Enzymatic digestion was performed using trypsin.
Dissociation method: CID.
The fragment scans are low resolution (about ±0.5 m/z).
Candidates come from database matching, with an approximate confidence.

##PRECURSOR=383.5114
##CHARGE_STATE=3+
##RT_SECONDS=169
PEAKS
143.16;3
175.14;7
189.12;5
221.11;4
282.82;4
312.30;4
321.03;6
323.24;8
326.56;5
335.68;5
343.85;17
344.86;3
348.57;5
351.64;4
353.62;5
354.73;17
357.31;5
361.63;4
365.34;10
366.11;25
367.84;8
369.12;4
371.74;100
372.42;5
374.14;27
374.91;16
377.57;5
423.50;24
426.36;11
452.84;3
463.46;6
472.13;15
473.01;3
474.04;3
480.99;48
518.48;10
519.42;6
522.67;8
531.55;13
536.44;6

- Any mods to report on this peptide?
  None to report.

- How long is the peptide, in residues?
  10 residues in total.

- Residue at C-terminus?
  The residue is arginine (R).

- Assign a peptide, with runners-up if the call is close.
  STDHGPQNHR (prob. 0.99)

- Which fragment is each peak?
  * 175.14 = y1
* 312.30 = y2
* 426.36 = y3
* 423.50 = y7++
* 480.99 = y8++
* 531.55 = y9++
* 189.12 = b2
* 354.73 = y6++ or y9+++

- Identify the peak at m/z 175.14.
  Assignment for m/z 175.14: y1, i.e. the last residue (R), charge 1+.

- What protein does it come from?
  PEST proteolytic signal-containing nuclear protein (CGI_10014314, K1QHH8), residues 827 to 836 (shared; other genes: 1).